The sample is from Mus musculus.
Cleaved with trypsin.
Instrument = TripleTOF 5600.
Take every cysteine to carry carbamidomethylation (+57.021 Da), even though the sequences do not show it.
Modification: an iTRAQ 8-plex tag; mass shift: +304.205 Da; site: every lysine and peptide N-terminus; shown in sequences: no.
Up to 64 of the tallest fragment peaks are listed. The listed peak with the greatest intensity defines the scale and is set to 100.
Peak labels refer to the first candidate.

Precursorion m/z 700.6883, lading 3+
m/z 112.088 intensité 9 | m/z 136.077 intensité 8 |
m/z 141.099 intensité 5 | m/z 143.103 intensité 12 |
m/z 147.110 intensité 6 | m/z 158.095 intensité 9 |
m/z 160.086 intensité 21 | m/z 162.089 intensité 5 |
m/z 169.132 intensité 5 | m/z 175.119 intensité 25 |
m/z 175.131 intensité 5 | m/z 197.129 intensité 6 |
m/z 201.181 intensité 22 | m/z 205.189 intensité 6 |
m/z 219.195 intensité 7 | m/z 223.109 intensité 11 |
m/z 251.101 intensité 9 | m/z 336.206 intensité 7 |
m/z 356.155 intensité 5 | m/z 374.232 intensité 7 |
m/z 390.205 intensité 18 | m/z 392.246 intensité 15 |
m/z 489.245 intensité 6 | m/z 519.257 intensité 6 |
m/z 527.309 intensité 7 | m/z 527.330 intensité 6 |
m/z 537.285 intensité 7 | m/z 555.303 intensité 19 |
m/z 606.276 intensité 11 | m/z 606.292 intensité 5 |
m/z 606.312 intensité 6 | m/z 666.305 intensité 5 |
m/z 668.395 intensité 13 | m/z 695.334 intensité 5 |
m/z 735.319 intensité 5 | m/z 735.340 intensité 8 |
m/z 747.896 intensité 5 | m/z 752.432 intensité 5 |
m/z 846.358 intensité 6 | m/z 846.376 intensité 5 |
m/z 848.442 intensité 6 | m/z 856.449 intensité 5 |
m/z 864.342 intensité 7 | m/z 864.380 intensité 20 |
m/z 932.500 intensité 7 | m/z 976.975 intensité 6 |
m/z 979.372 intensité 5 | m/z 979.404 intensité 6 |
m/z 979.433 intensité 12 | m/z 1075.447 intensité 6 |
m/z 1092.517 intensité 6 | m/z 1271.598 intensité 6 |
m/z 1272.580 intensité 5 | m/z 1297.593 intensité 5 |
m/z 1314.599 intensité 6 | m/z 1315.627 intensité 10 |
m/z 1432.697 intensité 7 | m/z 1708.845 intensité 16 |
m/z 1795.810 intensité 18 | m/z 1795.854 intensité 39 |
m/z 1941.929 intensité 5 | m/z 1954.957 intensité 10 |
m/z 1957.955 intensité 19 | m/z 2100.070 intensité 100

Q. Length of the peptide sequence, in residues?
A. 15 amino acid residues.

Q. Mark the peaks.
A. y1 (175.119), y3 (390.205), y4 (519.257), y5 (606.292), y6 (735.319), y7 (864.380), y8 (979.404), y11^2 (666.305), y14 (1708.845), b1 (392.246), b2 (555.303), b3 (668.395), b10^2 (747.896), y1-NH3 (158.095), y7-H2O (846.358), y11-NH3 (1314.599), a2 (527.309), parent (2100.070), immonium R-NH3 (112.088), immonium Y (136.077)

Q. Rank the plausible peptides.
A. SYLTPVRDEESESQR (secure)

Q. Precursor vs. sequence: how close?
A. The m/z calculates to 700.6885, so the error is -0.3 ppm.